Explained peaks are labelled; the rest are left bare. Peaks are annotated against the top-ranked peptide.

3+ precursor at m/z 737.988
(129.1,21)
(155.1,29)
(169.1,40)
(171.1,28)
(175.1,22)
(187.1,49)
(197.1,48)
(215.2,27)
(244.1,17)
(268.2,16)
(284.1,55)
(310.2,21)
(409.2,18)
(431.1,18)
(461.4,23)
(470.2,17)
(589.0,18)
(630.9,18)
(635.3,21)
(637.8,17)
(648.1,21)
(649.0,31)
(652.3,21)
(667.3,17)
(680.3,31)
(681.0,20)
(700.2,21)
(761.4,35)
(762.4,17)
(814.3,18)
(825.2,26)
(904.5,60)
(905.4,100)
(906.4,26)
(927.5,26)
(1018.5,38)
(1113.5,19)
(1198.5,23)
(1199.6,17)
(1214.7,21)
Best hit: no reliable match

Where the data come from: The sample was prepared from Mus musculus. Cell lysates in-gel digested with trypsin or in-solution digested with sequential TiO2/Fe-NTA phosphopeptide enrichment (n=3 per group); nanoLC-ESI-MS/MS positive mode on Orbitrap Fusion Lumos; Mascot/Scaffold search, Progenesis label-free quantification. The sample: material: endothelial cells. The instrument was Orbitrap Fusion Lumos. Low-resolution MS/MS; allow 0.5 m/z on fragment masses.